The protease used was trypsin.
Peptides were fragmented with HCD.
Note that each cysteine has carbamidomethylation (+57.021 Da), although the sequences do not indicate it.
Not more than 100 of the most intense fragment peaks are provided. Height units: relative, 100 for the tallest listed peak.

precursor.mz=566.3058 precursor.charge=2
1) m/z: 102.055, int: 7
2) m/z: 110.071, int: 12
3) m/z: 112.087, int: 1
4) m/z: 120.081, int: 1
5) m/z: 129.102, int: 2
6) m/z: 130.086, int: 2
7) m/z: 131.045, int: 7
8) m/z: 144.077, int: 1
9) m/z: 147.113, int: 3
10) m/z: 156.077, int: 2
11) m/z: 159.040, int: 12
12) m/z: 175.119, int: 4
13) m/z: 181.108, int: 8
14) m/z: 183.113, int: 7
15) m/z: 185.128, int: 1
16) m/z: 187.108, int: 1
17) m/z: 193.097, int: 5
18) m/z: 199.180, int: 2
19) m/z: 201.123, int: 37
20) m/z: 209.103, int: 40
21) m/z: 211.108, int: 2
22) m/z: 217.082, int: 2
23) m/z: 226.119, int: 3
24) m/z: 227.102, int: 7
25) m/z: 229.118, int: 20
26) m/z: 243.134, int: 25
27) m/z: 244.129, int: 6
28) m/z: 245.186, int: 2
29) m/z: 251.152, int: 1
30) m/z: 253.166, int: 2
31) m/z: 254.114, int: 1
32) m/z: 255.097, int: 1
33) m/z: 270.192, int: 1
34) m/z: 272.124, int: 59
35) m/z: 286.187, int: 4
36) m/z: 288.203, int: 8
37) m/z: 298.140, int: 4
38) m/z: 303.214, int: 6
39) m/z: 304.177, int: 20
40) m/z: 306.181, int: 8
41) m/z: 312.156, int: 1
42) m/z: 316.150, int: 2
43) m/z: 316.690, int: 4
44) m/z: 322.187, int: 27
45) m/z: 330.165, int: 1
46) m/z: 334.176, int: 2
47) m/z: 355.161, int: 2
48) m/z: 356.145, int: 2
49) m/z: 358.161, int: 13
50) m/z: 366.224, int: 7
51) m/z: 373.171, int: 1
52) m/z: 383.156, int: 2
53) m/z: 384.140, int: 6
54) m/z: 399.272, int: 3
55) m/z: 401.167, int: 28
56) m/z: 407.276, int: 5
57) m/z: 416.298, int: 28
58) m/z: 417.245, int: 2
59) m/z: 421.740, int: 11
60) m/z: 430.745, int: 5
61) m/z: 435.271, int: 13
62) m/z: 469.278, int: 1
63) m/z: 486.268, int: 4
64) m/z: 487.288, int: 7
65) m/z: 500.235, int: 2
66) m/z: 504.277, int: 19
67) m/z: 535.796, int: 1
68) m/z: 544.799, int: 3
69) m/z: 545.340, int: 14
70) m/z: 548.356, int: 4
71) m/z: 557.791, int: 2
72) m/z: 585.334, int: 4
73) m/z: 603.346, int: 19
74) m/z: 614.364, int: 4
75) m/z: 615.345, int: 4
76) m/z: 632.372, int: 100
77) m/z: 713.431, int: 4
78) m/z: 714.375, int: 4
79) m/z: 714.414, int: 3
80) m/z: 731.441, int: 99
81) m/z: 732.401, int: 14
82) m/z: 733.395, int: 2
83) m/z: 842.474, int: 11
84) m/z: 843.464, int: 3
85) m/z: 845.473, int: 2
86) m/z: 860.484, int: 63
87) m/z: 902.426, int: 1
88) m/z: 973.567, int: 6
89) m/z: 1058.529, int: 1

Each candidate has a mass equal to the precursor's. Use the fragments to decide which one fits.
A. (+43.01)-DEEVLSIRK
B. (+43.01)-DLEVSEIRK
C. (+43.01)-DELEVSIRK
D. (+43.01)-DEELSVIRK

It's B: (+43.01)-DLEVSEIRK. b and y ions matched in the spectrum: 6 for A, 16 for B, 9 for C and 6 for D.

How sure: 0.99
Assignments:
102.055 → imm(E)
112.087 → imm(R-NH3)
129.102 → y1-H2O
130.086 → y1-NH3
131.045 → a1
147.113 → y1
159.040 → b1
187.108 → int VS
201.123 → int EV-CO
211.108 → int EV-H2O
217.082 → int SE
229.118 → int EV
243.134 → int LE
244.129 → a2
254.114 → b2-H2O
270.192 → int IR
272.124 → b2
286.187 → y2-NH3
298.140 → int EVS-H2O
303.214 → y2
312.156 → int SEI-H2O
316.150 → int EVS
316.690 → y5++
330.165 → int SEI
366.224 → y6++
373.171 → a3
383.156 → b3-H2O
399.272 → y3-NH3
401.167 → b3
416.298 → y3
421.740 → y7-H2O++
430.745 → y7++
486.268 → int SEIR
487.288 → y8++
500.235 → b4
545.340 → y4
557.791 → p-NH3++
614.364 → y5-H2O
615.345 → y5-NH3
632.372 → y5
713.431 → y6-H2O
714.414 → y6-NH3
731.441 → y6
842.474 → y7-H2O
843.464 → y7-NH3
860.484 → y7
973.567 → y8